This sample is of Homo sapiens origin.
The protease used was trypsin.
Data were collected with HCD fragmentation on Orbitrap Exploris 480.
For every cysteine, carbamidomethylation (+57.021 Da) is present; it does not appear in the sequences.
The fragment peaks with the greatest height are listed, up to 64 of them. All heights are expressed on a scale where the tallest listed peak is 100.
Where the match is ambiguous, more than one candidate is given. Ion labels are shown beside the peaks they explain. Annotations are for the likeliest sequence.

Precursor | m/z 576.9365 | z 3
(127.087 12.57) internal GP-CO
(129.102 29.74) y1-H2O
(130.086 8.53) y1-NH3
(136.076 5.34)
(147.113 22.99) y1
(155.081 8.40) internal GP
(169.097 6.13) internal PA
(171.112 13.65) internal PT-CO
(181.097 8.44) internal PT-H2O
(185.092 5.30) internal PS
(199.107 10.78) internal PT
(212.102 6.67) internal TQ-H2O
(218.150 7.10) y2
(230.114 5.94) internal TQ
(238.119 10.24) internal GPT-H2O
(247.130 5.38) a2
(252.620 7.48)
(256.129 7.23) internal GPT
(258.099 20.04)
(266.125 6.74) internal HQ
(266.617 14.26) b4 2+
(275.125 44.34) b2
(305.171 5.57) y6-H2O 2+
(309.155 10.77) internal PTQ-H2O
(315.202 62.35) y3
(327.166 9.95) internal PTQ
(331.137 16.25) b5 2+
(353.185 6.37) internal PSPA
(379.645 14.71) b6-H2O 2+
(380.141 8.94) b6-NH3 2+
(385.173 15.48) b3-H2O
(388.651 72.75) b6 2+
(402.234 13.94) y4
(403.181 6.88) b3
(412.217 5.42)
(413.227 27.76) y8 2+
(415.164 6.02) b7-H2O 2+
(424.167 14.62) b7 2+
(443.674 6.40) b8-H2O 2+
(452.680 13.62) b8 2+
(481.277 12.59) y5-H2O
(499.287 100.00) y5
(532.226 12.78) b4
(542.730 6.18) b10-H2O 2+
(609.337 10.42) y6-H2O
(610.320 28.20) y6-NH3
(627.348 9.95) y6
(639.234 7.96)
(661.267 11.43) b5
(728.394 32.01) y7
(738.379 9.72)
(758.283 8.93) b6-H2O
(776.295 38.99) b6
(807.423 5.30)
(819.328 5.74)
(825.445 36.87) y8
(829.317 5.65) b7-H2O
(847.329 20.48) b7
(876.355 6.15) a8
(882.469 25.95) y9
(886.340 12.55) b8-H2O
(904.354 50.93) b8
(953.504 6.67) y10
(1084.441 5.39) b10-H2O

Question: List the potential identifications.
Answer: HHQEEDAGPTQPSPAK 0.99